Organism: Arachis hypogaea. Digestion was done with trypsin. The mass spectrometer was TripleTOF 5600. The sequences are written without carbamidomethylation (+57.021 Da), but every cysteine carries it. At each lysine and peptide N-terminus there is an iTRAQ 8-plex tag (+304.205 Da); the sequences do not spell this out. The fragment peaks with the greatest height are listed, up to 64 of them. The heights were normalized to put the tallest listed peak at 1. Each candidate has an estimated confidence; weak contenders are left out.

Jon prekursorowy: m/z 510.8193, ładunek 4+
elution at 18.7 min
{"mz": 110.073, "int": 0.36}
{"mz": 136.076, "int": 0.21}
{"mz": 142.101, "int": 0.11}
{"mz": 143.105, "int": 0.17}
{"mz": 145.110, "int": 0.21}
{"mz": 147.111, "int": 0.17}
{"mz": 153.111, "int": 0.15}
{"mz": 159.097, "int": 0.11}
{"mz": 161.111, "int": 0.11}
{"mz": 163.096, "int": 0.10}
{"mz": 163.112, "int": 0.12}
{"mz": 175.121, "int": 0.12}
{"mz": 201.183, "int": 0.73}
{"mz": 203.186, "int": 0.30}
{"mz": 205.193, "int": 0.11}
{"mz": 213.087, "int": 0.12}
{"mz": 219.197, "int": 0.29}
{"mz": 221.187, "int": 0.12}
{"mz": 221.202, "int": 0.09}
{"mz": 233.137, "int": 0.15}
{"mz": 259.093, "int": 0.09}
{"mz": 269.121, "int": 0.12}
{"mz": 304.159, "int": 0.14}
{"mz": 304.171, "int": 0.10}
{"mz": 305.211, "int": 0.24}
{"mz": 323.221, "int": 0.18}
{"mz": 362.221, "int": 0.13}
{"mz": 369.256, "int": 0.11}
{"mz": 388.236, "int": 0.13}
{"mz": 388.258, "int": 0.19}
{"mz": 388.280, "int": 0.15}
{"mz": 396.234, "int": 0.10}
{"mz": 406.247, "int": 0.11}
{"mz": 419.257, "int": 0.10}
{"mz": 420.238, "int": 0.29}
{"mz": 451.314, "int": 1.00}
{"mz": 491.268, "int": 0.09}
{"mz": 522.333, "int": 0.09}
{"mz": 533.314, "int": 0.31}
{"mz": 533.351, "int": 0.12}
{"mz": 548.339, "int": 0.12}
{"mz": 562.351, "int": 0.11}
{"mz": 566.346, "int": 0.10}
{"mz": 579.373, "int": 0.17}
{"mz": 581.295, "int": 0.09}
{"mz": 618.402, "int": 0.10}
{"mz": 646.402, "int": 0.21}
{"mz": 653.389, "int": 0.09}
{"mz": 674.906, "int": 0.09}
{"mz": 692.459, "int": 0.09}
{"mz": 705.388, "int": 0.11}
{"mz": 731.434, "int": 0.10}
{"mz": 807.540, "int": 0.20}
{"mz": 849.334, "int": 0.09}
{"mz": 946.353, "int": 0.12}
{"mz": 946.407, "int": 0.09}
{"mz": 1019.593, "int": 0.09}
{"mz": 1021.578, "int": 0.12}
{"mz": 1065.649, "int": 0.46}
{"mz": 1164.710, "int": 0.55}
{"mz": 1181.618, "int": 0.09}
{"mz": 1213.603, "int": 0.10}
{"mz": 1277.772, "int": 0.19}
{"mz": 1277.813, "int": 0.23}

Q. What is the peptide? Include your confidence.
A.
1. KAAGEVLALQK	99%

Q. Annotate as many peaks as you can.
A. 305.211 tag ion | 369.256 b1²⁺ | 451.314 y1 | 562.351 y2-NH3 | 579.373 y2 | 692.459 y3 | 1065.649 b5 | 1164.710 b6 | 1277.813 b7

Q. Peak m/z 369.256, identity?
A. The peak at m/z 369.256 is b1²⁺: the first residue (K), charge 2+.

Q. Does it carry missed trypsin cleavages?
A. Missed sites: 1, after K1.

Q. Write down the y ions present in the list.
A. y1, y2 and y3.